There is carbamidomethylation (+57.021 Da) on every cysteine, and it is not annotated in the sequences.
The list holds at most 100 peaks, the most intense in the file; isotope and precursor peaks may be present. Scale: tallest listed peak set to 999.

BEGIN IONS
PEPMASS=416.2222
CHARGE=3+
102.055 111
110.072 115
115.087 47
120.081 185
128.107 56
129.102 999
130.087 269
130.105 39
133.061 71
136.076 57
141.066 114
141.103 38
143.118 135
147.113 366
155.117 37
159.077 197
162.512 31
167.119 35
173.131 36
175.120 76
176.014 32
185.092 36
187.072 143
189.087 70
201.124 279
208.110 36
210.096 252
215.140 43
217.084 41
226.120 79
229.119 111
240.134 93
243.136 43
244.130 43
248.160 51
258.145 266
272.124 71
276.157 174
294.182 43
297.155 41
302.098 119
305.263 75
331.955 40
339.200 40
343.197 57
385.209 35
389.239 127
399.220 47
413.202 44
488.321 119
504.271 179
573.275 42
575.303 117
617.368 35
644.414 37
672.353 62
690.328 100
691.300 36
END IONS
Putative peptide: VKDLTDADLEK - 0.99
Mods: none
Monoisotopic mass: 1245.6452 Da
Precursor mass error: -0.4 ppm
Explained intensity: 48%
Cleavages seen: 7 of 10
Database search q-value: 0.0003
Protein match: Small ribosomal subunit protein uS13 (rpsM, Q0K642)
Protein positions: 45-55
Neutral mass: 1245.645 Da
Order not shown by the fragments: V1-D3, L4-T5
Explained peaks: y1-H2O at 129.102, y1 at 147.113, y1-NH3 at 130.087, y2-H2O at 258.145, y4 at 504.271, y2 at 276.157, y3 at 389.239, int. DAD at 302.098, y5 at 575.303, Imm-E at 102.055, y6 at 690.328, b6 at 672.353, b3 at 343.197, y1-H2O 13C at 130.105

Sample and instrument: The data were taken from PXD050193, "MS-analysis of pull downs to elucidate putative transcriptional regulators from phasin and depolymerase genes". Biological source: Cupriavidus necator H16. Recorded for this sample: strain: Re2058/pCB113 (derived from H16); material: promoter pull-down eluate from crude protein extract; medium: mineral salts medium with canola oil and urea; treatment: promoter DNA pull-down. Digestion: trypsin. Instrument used: Q Exactive HF. Fragment m/z values are singly charged equivalents where a charge could be assigned, and as recorded otherwise.